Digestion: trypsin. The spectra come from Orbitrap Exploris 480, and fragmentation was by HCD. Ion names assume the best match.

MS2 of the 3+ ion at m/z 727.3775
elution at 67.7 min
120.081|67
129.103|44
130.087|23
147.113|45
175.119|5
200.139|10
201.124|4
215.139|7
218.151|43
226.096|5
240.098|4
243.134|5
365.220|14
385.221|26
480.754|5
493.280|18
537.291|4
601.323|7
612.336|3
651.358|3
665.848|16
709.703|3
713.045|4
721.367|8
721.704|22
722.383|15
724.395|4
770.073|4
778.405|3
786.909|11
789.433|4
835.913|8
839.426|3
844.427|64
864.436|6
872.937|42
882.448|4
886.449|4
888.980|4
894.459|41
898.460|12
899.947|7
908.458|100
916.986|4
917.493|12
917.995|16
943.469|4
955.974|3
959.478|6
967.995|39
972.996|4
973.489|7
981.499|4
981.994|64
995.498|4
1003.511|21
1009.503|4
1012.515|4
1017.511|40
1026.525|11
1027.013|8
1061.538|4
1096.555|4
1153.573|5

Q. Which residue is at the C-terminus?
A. It is lysine (K).

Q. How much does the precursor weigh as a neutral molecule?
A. A neutral mass of 2179.111 Da follows from (m/z − 1.00728) × 3.

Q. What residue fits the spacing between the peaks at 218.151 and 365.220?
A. A residue mass of 147.068, that of phenylalanine (F), matches the observed gap of 147.069.

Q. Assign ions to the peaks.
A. 147.113 y1 +K | 218.151 y2 +A | 365.220 y3 +F | 493.280 y5 +GA | 898.460 y16^2 | 955.974 y17^2 +D | 1012.515 y18^2 +I | 385.221 b3 +RID | 480.754 b8^2 | 601.323 b10^2 +IQ | 665.848 b11^2 +E | 722.383 b12^2 +I | 786.909 b13^2 +E | 844.427 b14^2 +D | 872.937 b15^2 +G | 908.458 b16^2 +A | 981.994 b17^2 +F | 1017.511 b18^2 +A | 129.103 y1-H2O | 130.087 y1-NH3 | 200.139 y2-H2O | 201.124 y2-NH3 | 1003.511 y18-H2O^2 | 943.469 b8-NH3 | 778.405 b13-NH3^2 | 835.913 b14-NH3^2 | 864.436 b15-NH3^2 | 899.947 b16-NH3^2 | 972.996 b17-H2O^2 | 973.489 b17-NH3^2 | 721.367 p-H2O^3 | 721.704 p-NH3^3 | 215.139 internal EI-CO | 243.134 internal EI | 120.081 imm F

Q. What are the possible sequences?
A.
- RIDFTGNRIQEIEDGAFAK	0.99

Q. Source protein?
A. Mimecan (OGN, A0A6J0UNM0, Pogona vitticeps), residues 155 to 173.